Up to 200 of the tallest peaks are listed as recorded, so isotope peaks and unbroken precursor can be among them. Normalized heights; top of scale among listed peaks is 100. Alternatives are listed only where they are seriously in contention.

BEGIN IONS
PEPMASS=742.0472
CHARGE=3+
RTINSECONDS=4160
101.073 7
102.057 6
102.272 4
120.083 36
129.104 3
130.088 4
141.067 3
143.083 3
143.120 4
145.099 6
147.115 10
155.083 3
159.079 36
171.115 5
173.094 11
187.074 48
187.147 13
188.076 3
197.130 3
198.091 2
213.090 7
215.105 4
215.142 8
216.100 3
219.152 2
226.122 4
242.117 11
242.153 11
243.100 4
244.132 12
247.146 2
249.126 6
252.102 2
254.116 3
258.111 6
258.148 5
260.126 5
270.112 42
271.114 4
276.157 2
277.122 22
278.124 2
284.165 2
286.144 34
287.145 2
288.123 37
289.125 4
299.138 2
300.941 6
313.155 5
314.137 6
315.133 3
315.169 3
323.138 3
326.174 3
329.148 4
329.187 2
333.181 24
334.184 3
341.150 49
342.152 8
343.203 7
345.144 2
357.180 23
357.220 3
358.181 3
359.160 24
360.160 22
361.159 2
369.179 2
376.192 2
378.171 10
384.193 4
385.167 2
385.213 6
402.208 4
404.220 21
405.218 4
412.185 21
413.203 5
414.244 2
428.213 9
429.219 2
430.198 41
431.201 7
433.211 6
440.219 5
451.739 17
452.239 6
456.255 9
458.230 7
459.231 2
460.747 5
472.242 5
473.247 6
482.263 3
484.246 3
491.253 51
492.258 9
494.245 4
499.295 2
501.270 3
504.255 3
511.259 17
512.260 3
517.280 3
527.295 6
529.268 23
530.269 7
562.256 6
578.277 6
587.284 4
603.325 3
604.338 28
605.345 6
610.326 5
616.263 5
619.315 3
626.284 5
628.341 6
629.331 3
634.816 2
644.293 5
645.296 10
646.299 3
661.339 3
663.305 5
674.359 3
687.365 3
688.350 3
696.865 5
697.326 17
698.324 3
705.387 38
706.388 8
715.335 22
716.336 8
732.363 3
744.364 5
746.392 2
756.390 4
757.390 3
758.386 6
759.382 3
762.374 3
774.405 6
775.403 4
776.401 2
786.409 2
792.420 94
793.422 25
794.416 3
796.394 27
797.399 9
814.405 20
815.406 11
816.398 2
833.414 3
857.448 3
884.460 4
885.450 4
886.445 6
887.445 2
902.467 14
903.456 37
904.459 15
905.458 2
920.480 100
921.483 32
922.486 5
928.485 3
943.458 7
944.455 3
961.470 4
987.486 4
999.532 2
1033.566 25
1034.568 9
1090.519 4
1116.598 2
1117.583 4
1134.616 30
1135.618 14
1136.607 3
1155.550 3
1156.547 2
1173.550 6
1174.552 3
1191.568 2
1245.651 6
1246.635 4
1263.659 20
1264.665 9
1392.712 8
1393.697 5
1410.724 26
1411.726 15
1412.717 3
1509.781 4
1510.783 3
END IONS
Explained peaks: 101.073 imm Q, 102.057 imm E, 120.083 imm F, 129.104 y1-H2O+, 130.088 y1-NH3+, 143.083 int AA, 143.120 int AV-CO, 145.099 int AT-CO, 147.115 y1+, 155.083 int AT-H2O, 159.079 a2+, 171.115 int AV, 173.094 int AT, 187.074 b2+, 187.147 int TI-CO, 188.076 b2+ iso1, 197.130 int TI-H2O, 198.091 int QS-H2O, 215.105 int VD, 215.142 int TI, 216.100 int QS, 219.152 int VF-CO, 226.122 int ATA-H2O, 242.153 int IQ, 244.132 int ATA, 247.146 int VF, 249.126 int FE-CO, 258.111 int AGE, 258.148 y2-H2O+, 260.126 a3+, 270.112 b3-H2O+, 271.114 b3-H2O+ iso1, 276.157 y2+, 277.122 int FE, 278.124 int FE iso1, 286.144 int AVD, 287.145 int AVD iso1, 288.123 b3+, 289.125 b3+ iso1, 315.169 y3-H2O+, 329.187 int IQS, 333.181 y3+, 334.184 y3+ iso1, 341.150 b4-H2O+, 342.152 b4-H2O+ iso1, 343.203 int TIQ, 345.144 int SAGE, 357.180 int AAVD, 358.181 int VFE-H2O, 359.160 b4+, 360.160 int FET-H2O, 376.192 int VFE, 378.171 int FET, 385.213 int VDAV, 404.220 y4+, 412.185 b5-H2O+, 430.198 b5+, 431.201 b5+ iso1, 433.211 int DAVF, 451.739 y9-H2O++, 452.239 y9-H2O++ iso1, 460.747 y9++, 491.253 y5+, 492.258 y5+ iso1, 501.270 a6+, 511.259 b6-H2O+, 512.260 b6-H2O+ iso1, 529.268 b6+, 530.269 b6+ iso1, 604.338 y6+, 605.345 y6+ iso1, 626.284 b7-H2O+, 644.293 b7+, 696.865 y13-H2O++, 697.326 b8-H2O+, 698.324 b8-H2O+ iso1, 705.387 y7+, 706.388 y7+ iso1, 715.335 b8+, 716.336 b8+ iso1, 746.392 y14-H2O++, 774.405 y8-H2O+, 775.403 y8-H2O+ iso1, 776.401 y8-H2O+ iso2, 786.409 a9+, 792.420 y8+, 793.422 y8+ iso1, 796.394 b9-H2O+, 797.399 b9-H2O+ iso1, 814.405 b9+, 815.406 b9+ iso1, 902.467 y9-H2O+, 903.456 y9-NH3+, 904.459 y9-NH3+ iso1, 905.458 y9-NH3+ iso2, 920.480 y9+, 921.483 y9+ iso1, 922.486 y9+ iso2, 943.458 b10-H2O+, 944.455 b10-H2O+ iso1, 961.470 b10+, 1033.566 y10+, 1034.568 y10+ iso1, 1090.519 b11+, 1116.598 y11-H2O+, 1117.583 y11-NH3+, 1134.616 y11+, 1135.618 y11+ iso1, 1173.550 b12-H2O+, 1174.552 b12-H2O+ iso1, 1191.568 b12+, 1245.651 y12-H2O+, 1246.635 y12-NH3+, 1263.659 y12+, 1264.665 y12+ iso1, 1392.712 y13-H2O+, 1393.697 y13-NH3+, 1410.724 y13+, 1411.726 y13+ iso1, 1412.717 y13+ iso2
Ranking:
1. DATAAVDAVFETIQSTLSAGEK: very high
Molecular formula: C95H154N24O37
Monoisotopic mass: 2223.0907 Da
Precursor mass error: +13.1 ppm
Bonds covered: 20 of 21
Protein match: DNA-binding protein HU (CKN69_10455, A0A2R8A0F1)
Location: 21-42
Precursor neutral mass: 2223.120 Da

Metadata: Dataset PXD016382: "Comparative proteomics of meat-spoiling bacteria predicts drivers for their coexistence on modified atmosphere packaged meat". Experimental condition: material: bacterial cells; medium: meat simulation medium; time: exponential growth phase. The digesting enzyme was trypsin. Recorded with HCD fragmentation (instrument: Q Exactive HF-X).